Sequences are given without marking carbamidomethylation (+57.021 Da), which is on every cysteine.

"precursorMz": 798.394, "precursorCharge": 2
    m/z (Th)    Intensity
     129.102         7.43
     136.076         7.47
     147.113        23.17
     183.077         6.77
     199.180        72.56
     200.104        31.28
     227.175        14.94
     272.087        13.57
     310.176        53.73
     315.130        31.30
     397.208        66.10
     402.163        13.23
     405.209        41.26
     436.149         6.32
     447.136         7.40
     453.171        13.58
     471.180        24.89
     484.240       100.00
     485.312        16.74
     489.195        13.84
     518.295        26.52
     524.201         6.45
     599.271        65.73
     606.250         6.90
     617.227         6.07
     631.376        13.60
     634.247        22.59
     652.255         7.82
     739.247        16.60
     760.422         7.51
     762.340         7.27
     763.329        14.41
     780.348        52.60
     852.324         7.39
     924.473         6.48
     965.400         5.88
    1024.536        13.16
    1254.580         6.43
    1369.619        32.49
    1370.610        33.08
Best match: IIDDDTYEIISNGK (prob. 99%)
Elemental formula: C69H110N16O27
Theoretical neutral mass: 1594.7726 Da
Backbone bonds with an ion: 8 of 13
Protein: Flavin-containing monooxygenase (LOC113494838, A0A7E5VLR0)
Species: Trichoplusia ni
Measured neutral mass: 1594.773 Da
Stretches of unproven order: T6-Y7, S11-G13
Ions assigned: 147.113 y1, 405.209 y4, 518.295 y5, 631.376 y6, 760.422 y7, 1024.536 y9, 1254.580 y11, 1369.619 y12, 227.175 b2, 965.400 b8, 129.102 y1-18, 199.180 a2, 447.136 internal-DDDT, 136.076 imm Y

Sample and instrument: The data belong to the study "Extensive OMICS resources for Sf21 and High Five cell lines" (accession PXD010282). The study's record names Spodoptera frugiperda and Trichoplusia ni. Sample details: strain: High Five; material: cells; extract: tryptic peptides, high pH reversed-phase prefractionated; method: MaxQuant Andromeda peak list, HCD FTMS. The peptides result from digestion with trypsin. Fragment peaks have been charge-reduced to 1+ wherever their charge could be determined.